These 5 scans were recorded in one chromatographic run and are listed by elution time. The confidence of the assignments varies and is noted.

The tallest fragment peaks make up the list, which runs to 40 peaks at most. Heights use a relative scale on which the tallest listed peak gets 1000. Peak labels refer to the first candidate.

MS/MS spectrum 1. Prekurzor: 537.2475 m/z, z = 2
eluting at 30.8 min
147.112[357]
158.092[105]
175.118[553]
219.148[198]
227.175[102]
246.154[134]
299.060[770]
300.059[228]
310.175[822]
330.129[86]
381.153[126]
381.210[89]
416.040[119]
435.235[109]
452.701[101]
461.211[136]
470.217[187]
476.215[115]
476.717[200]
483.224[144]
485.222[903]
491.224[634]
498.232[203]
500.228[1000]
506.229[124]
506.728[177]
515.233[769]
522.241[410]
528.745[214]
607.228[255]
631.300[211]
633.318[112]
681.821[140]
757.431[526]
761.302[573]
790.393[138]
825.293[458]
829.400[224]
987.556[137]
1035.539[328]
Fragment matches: none made
Top candidate: unidentified

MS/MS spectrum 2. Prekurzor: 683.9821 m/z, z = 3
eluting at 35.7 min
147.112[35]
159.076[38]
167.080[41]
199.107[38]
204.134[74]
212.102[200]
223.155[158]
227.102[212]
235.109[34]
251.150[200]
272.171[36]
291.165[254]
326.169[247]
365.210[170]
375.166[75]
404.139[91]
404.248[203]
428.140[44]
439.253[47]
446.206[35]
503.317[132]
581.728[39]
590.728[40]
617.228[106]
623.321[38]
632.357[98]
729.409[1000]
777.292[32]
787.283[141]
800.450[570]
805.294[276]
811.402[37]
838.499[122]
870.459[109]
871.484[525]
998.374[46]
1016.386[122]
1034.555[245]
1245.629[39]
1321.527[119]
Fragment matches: none made
Top candidate: unassigned

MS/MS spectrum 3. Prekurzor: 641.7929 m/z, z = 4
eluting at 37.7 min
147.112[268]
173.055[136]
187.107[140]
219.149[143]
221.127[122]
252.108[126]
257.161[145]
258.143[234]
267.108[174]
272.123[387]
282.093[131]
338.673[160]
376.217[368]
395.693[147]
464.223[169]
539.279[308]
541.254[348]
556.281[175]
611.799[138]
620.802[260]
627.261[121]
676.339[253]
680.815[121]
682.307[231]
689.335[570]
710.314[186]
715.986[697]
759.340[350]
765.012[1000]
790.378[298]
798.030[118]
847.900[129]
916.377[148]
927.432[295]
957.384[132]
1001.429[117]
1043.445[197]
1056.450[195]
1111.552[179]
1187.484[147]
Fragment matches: none made
Top candidate: unknown

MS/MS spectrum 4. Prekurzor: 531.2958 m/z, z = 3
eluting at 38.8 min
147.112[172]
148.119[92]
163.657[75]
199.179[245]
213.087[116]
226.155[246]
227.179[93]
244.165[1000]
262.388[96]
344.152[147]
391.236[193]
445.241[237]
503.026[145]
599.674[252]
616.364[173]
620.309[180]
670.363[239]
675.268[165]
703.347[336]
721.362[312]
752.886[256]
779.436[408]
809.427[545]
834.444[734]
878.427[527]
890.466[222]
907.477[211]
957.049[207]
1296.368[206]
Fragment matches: none made
Top candidate: no peptide assigned

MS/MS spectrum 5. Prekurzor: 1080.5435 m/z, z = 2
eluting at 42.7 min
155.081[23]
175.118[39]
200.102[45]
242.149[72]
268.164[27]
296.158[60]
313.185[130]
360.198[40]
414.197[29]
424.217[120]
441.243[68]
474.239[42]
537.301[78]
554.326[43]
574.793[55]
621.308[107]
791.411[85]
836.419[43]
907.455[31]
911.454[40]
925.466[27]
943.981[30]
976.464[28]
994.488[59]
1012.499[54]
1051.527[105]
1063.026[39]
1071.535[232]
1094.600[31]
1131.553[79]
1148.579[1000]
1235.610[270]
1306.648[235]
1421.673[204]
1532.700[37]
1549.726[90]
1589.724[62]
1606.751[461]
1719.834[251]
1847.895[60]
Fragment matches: none made
Top candidate: unidentified

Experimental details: The sample under study is from Arabidopsis thaliana. The protease here was trypsin.